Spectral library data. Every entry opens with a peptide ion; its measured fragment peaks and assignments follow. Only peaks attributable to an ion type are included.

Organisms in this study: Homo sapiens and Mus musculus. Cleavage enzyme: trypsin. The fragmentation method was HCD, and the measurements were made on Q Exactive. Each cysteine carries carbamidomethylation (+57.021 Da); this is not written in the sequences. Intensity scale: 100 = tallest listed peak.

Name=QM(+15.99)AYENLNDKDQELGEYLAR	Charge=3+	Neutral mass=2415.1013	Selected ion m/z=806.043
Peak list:
- 136.076;48 = Y immonium
- 175.119;36 = y1
- 259.074;69 = b2-NH3
- 276.102;18 = b2
- 330.112;98 = b3-NH3
- 493.176;21 = b4-NH3
- 522.304;26 = y4
- 708.368;99 = y6
- 775.878;21 = y13++
- 800.039;59 = p-H2O+++
- 800.372;100 = p-NH3+++
- 821.455;56 = y7
- 832.419;18 = y14++
- 889.443;26 = y15++
- 945.439;21 = y16-NH3++
- 950.492;34 = y8
- 953.960;26 = y16++
- 1035.490;18 = y17++
- 1071.008;29 = y18++
- 1078.563;31 = y9
- 1193.578;39 = y10
Reliability: high, 99%

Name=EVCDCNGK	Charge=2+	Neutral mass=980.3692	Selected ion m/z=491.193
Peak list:
- 129.102;57 = y1-H2O
- 130.086;26 = y1-NH3
- 133.043;13 = C(cam) immonium
- 147.113;100 = y1
- 201.123;46 = a2
- 204.134;9 = y2
- 211.108;8 = b2-H2O
- 229.118;13 = b2
- 318.177;5 = y3
- 368.625;5 = y6-NH3++
- 377.136;7 = y6++
- 478.207;11 = y4
- 593.237;13 = y5
- 736.239;4 = y6-NH3
- 753.264;15 = y6
Reliability: high, 99%

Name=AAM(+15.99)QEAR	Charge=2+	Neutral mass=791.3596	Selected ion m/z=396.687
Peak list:
- 115.087;64 = a2
- 143.082;44 = b2
- 158.093;19 = y1-NH3
- 175.119;76 = y1
- 226.119;12 = b3-CH4SO
- 246.156;56 = y2
- 290.119;8 = b3
- 293.651;47 = y5-CH4SO++
- 317.138;12 = y5-NH3++
- 325.650;36 = y5++
- 329.168;29 = y6-CH4SO++
- 361.168;42 = y6++
- 364.690;18 = p-CH4SO++
- 375.198;38 = y3
- 485.247;9 = y4-H2O
- 486.231;30 = y4-NH3
- 503.257;100 = y4
- 586.295;66 = y5-CH4SO
- 650.292;42 = y5
- 657.328;9 = y6-CH4SO
Reliability: high, 99%

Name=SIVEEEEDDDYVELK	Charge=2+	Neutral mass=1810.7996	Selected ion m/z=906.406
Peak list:
- 102.055;4 = E immonium
- 129.102;9 = y1-H2O
- 130.086;6 = y1-NH3
- 136.076;4 = Y immonium
- 147.113;15 = y1
- 173.129;66 = a2
- 201.123;100 = b2
- 229.118;32 = internal-VE
- 231.097;4 = internal-EE-CO
- 241.082;11 = internal-EE-H2O
- 259.092;14 = internal-EE
- 260.197;14 = y2
- 282.181;3 = b3-H2O
- 300.192;25 = b3
- 358.161;11 = internal-VEE
- 370.125;5 = internal-EEE-H2O
- 371.230;12 = y3-H2O
- 388.136;5 = internal-EEE
- 389.240;16 = y3
- 401.239;3 = a4
- 411.225;4 = b4-H2O
- 429.235;11 = b4
- 487.204;3 = internal-VEEE
- 488.308;11 = y4
- 530.285;2 = a5
- 540.267;3 = b5-H2O
- 558.279;3 = b5
- 651.374;10 = y5
- 766.399;6 = y6
- 881.428;7 = y7
- 996.457;14 = y8
- 1107.482;3 = y9-H2O
- 1125.498;14 = y9
- 1236.526;4 = y10-H2O
- 1254.538;16 = y10
- 1365.570;4 = y11-H2O
- 1383.581;14 = y11
- 1494.605;4 = y12-H2O
- 1512.621;12 = y12
- 1611.697;5 = y13
Reliability: high, 99%

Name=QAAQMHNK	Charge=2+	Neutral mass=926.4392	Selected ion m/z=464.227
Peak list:
- 101.071;10 = a1
- 110.071;41 = H immonium
- 129.102;100 = y1-H2O
- 130.086;26 = y1-NH3
- 147.113;90 = y1
- 172.109;13 = a2
- 182.092;10 = b2-H2O
- 183.076;18 = b2-NH3
- 200.103;32 = b2
- 244.129;9 = y2-NH3
- 254.113;10 = b3-NH3
- 261.156;30 = y2
- 271.140;17 = b3
- 325.147;9 = b6-H2O++
- 329.157;11 = y5++
- 381.187;10 = b4-H2O
- 382.170;13 = b4-NH3
- 398.215;12 = y3
- 455.224;40 = p-H2O++
- 512.225;10 = b5-H2O
- 529.254;16 = y4
- 728.351;31 = y6
Reliability: high, 99%